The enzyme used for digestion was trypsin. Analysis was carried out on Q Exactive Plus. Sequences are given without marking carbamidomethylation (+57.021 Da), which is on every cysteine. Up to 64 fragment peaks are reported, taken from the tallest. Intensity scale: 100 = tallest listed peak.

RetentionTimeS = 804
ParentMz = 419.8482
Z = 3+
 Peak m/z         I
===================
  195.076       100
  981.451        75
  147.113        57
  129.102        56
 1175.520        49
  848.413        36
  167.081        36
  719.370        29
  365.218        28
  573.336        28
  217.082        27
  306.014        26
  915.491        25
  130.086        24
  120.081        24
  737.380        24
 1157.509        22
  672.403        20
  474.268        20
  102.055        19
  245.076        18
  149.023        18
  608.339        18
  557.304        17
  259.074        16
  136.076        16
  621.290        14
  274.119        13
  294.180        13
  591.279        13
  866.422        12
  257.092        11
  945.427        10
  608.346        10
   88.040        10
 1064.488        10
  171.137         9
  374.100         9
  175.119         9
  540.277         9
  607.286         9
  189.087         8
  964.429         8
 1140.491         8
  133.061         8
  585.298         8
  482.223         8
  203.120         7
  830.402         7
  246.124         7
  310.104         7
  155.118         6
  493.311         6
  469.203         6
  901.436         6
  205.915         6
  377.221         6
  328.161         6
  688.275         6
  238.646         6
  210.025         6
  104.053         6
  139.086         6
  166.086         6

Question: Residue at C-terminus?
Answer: K = lysine.

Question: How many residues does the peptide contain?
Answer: Length: 10 residues.

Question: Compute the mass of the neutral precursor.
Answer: Neutral mass: 1256.523 Da; formula: (m/z − 1.00728) × 3.

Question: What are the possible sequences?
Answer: EM[Oxidation]DEEDKAFK [confident]

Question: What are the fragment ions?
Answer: 981.451 = y8+, 147.113 = y1+, 129.102 = y1-H2O+, 848.413 = y7-H2O+, 719.370 = y6-H2O+, 365.218 = y3+, 130.086 = y1-NH3+, 120.081 = imm. F, 737.380 = y6+, 102.055 = a1+, 608.339 = y5+, 259.074 = b2-H2O+, 294.180 = y2+, 866.422 = y7+, 88.040 = imm. D, 1064.488 = y9-CH4SO+, 374.100 = b3-H2O+, 964.429 = y8-NH3+, 482.223 = y8-H2O++, 493.311 = y4+, 238.646 = y4-NH3++, 104.053 = imm. M
Probably mixed in: GKDQGVVVNNVK [z=3] - 474.268 = y4+, 573.336 = y5+, 585.298 = b6+, 672.403 = y6+